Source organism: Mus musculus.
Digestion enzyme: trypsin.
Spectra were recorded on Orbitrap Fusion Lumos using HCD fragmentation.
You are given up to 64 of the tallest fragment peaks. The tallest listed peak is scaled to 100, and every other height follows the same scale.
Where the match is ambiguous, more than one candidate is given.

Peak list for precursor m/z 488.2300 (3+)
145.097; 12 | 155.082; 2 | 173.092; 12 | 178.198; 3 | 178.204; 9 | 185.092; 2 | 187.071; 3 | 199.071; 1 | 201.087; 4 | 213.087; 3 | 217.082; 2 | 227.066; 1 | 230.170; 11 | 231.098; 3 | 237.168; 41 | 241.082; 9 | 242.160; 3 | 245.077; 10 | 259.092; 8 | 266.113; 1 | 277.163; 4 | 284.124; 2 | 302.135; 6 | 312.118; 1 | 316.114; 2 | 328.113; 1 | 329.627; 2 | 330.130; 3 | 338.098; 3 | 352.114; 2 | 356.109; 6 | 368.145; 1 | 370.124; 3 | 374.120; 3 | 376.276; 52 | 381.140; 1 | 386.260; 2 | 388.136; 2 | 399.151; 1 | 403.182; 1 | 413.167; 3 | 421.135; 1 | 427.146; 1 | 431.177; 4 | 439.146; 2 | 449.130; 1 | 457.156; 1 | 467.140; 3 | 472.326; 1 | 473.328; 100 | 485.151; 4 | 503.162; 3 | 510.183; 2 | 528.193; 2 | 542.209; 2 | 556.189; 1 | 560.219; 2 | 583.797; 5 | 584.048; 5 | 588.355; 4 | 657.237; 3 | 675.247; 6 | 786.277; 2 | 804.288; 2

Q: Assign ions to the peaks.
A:
| m/z | ion |
|---|---|
| 376.276 | y1 |
| 473.328 | y2 |
| 237.168 | y2^2 |
| 588.355 | y3 |
| 173.092 | b2 |
| 302.135 | b3 |
| 431.177 | b4 |
| 560.219 | b5 |
| 675.247 | b6 |
| 804.288 | b7 |
| 155.082 | b2-18 |
| 284.124 | b3-18 |
| 413.167 | b4-18 |
| 542.209 | b5-18 |
| 657.237 | b6-18 |
| 786.277 | b7-18 |
| 145.097 | a2 |
| 403.182 | a4 |
| 185.092 | internal-DP-28 |
| 187.071 | internal-AD |
| 201.087 | internal-AE |
| 213.087 | internal-DP |
| 217.082 | internal-ED-28 |
| 227.066 | internal-ED-18 |
| 231.098 | internal-EE-28 |
| 241.082 | internal-EE-18 |
| 245.077 | internal-ED |
| 259.092 | internal-EE |
| 312.118 | internal-AEE-18 |
| 316.114 | internal-DEA |
| 330.130 | internal-AEE |
| 356.109 | internal-EED-18 |
| 370.124 | internal-EEE-18 |
| 374.120 | internal-EED |
| 388.136 | internal-EEE |
| 503.162 | internal-EEED |
| 230.170 | whole tag |

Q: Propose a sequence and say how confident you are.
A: TAEEEDEADPK[+229.1629]
Estimated confidence: very strong, 99%

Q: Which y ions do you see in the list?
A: y1, y2 and y3.

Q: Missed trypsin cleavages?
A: No missed cleavages.

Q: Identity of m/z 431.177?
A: What appears at m/z 431.177 is b4, namely the first 4 residues (TAEE), charge 1+.

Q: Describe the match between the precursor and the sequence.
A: Calculated m/z 488.2297 implies an error of +0.5 ppm.